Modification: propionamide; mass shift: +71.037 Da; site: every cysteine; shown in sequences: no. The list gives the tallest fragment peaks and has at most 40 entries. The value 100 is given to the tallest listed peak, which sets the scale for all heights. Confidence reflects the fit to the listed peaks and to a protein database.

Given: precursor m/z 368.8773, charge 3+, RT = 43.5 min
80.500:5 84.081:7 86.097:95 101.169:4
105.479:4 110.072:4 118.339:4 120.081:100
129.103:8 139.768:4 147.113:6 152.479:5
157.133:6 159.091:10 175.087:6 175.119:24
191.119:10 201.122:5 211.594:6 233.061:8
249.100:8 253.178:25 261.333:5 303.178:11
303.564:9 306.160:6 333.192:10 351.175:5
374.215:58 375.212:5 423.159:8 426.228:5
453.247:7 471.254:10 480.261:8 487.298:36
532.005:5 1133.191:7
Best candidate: LTANAFLAQR (confidence 0.98)
Modified residues: none
Formula: C49H81N15O14
Calculated monoisotopic mass: 1103.6087 Da
Precursor error: +1.2 ppm
Matched intensity: 62%
Bonds covered: 5 of 9
Source protein: UDP-glucose 6-dehydrogenase (UGDH, P12378)
Location: 221-230
Protein's organism: Bos taurus
Interpreted peaks: immonium L/I = 86.097, immonium F = 120.081, y_1 = 175.119, y_2 = 303.178, y_3 = 374.215, b_5-H2O = 453.247, b_5 = 471.254, y_4 = 487.298

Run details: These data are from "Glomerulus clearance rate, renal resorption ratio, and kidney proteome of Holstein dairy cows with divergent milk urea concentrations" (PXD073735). The sample is from Bos taurus. Sample details: strain: German Holstein; material: kidney cortex and medulla; medium: total mixed ration, 15% crude protein. Proteolysis was carried out with trypsin. Recorded on Q Exactive HF.